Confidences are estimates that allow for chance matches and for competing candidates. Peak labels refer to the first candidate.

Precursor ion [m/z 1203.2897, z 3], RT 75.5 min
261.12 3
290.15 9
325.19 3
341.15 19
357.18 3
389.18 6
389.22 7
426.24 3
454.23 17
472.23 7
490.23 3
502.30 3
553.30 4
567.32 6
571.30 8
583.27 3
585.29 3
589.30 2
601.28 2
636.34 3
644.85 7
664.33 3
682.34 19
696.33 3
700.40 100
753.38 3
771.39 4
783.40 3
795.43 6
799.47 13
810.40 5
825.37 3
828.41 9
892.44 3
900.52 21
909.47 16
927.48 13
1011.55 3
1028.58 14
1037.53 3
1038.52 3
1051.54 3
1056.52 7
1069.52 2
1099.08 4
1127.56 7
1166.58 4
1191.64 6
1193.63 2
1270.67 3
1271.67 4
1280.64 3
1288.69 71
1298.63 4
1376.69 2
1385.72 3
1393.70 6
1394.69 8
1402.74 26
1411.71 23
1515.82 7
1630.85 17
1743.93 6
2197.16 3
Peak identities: 261.12: internal PY; 290.15: y2; 325.19: b4-H2O; 341.15: internal PQD; 357.18: internal VEQ; 389.18: internal PYQ; 389.22: y3; 426.24: internal QTVP; 454.23: b5-H2O; 490.23: internal PYQT; 502.30: y4; 553.30: b6-H2O; 567.32: internal PQDLI; 589.30: internal PYQTV; 636.34: y11-NH3²⁺; 644.85: y11²⁺; 682.34: b7-H2O; 700.40: y6; 799.47: y7; 810.40: b8-H2O; 828.41: b8; 900.52: y8; 909.47: b9-H2O; 927.48: b9; 1011.55: y9-NH3; 1028.58: y9; 1038.52: b10-H2O; 1056.52: b10; 1099.08: y19²⁺; 1127.56: b11; 1166.58: b12-H2O; 1191.64: y10; 1270.67: y11-H2O; 1271.67: y11-NH3; 1288.69: y11; 1298.63: b13; 1385.72: y12-NH3; 1393.70: b14-H2O; 1394.69: b14-NH3; 1402.74: y12; 1411.71: b14; 1515.82: y13; 1630.85: y14; 1743.93: y15; 2197.16: y19
Assignment: GVSVEVEQVEAGNLPQDLIDLNPYQTVPTLVDR (near certain)
Modifications: none | Chemical formula: C158H255N41O55 | Explained intensity: 89% | Taxon: Photorhabdus laumondii | Precursor neutral mass: 3606.847 Da

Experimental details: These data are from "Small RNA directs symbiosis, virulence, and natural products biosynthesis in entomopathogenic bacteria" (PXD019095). The biological material was derived from Photorhabdus laumondii. Cleavage enzyme: trypsin. The data come from Q Exactive.